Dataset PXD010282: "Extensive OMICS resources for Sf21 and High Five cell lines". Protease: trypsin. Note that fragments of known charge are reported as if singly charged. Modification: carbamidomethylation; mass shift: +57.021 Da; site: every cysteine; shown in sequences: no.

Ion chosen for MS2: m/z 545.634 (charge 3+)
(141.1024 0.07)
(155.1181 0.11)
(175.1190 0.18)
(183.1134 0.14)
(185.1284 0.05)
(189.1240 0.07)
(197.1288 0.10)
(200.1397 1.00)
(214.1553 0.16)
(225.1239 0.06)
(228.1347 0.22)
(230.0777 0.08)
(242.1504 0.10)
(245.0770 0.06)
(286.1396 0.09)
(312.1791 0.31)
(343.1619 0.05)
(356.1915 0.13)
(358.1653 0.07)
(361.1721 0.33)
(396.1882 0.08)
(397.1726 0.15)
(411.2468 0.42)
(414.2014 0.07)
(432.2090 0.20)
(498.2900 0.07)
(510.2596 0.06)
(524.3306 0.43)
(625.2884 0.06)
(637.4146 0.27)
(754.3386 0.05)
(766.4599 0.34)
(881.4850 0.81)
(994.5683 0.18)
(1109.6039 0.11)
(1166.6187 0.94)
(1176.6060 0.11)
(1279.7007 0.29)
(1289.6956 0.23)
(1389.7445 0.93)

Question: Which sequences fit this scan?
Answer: {"NIQLGDIDELLVHR": "firm"}

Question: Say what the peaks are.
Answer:
175.1190	y1
200.1397	a2
214.1553	internal IQ-CO
228.1347	b2
242.1504	internal IQ
245.0770	internal DE
286.1396	internal LGD
312.1791	y2
356.1915	b3
411.2468	y3
414.2014	internal QLGD
524.3306	y4
637.4146	y5
766.4599	y6
881.4850	y7
994.5683	y8
1109.6039	y9
1166.6187	y10
1279.7007	y11
1389.7445	y12-H2O